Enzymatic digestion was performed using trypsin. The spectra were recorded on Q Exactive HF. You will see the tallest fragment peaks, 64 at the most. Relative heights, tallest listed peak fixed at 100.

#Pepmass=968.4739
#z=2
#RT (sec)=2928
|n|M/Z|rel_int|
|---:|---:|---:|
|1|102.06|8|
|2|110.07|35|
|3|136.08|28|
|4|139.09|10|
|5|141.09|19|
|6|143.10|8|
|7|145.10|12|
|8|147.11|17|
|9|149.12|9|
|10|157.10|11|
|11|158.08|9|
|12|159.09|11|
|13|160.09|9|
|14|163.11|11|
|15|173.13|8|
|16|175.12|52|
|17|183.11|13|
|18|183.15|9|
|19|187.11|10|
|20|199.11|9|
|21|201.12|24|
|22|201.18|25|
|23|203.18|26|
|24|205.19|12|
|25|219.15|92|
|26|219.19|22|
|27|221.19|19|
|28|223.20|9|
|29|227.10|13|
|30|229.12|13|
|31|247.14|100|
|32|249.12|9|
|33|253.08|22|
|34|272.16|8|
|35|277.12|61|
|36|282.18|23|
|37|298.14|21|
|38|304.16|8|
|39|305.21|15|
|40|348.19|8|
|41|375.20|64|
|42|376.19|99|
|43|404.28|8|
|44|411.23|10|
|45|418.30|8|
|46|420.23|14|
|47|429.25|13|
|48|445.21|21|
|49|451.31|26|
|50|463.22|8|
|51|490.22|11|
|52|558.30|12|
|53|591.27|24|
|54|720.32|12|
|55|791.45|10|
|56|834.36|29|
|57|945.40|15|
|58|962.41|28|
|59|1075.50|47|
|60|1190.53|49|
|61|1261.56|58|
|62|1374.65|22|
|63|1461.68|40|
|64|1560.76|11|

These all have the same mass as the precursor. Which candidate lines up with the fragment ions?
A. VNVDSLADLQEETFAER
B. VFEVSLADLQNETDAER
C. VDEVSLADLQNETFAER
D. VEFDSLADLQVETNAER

B fits best. Compare the matched b and y ions: 3 for A, 16 for B, 3 for C and 6 for D.

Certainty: confident, 99%
Fragment assignments: 247.14 is b2, 376.19 is b3, 219.15 is a2, 375.20 is y3, 277.12 is int FE, 1261.56 is y11, 175.12 is y1, 1190.53 is y10, 1075.50 is y9, 1461.68 is y13, 834.36 is y7, 962.41 is y8, 201.12 is int SL, 591.27 is y5, 1374.65 is y12, 945.40 is y8-NH3, 229.12 is int EV, 183.11 is int SL-H2O, 720.32 is y6, 490.22 is y4, 1560.76 is y14, 187.11 is int VS, 249.12 is int FE-CO, 463.22 is int FEVS, 102.06 is E immonium, 348.19 is a3, 173.13 is int SL-CO, 272.16 is int SLA, 304.16 is y2